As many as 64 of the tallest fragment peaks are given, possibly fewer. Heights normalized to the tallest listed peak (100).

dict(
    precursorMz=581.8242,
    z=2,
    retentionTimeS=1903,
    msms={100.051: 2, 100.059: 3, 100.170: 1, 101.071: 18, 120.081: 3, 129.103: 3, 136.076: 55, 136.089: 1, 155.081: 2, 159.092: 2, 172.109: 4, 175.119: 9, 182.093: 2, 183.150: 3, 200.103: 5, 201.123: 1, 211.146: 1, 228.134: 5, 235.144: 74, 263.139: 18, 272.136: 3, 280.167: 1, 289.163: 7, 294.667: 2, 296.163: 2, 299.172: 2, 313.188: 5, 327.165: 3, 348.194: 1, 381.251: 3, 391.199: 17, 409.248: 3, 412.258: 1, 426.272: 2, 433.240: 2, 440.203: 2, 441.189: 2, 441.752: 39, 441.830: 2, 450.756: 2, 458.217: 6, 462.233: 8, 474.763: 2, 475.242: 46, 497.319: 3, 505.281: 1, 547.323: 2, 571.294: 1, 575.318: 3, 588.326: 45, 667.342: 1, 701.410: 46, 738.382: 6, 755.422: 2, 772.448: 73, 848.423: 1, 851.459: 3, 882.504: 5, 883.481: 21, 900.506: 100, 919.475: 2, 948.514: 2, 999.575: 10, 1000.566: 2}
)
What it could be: {"YVQALIWNR": "99%"}
PTMs: none
Theoretical neutral mass: 1161.6295 Da
Error: +3.8 ppm
Matched intensity: 84%
Species: Cellulophaga lytica
Measured neutral mass: 1161.634 Da
Residues whose order the peaks leave open: none
Annotation:
| m/z | ion |
|---|---|
| 900.506 | y7 |
| 235.144 | a2 |
| 772.448 | y6 |
| 136.076 | imm Y |
| 701.410 | y5 |
| 475.242 | y3 |
| 588.326 | y4 |
| 883.481 | y7-NH3 |
| 263.139 | b2 |
| 101.071 | imm Q |
| 391.199 | b3 |
| 999.575 | y8 |
| 175.119 | y1 |
| 462.233 | b4 |
| 289.163 | y2 |
| 458.217 | y3-NH3 |
| 200.103 | int(QA) |
| 228.134 | int(VQ) |
| 313.188 | int(QAL) |
| 172.109 | int(QA-CO) |
| 272.136 | y2-NH3 |
| 575.318 | b5 |
| 547.323 | a5 |
| 299.172 | int(VQA) |
| 450.756 | y7++ |
| 755.422 | y6-NH3 |
| 159.092 | imm W |
| 426.272 | int(QALI) |
| 294.667 | y4++ |
| 412.258 | int(VQAL) |
| 571.294 | y4-NH3 |

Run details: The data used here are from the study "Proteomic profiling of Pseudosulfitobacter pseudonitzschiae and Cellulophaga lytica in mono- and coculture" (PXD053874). The study covers Cellulophaga lytica and Pseudosulfitobacter pseudonitzschiae. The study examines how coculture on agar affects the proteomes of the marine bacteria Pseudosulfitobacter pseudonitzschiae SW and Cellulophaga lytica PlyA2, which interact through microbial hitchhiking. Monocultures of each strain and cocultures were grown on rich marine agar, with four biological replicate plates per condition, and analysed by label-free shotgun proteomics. The protease here was trypsin. MS/MS on Orbitrap Exploris 480, fragmentation by HCD.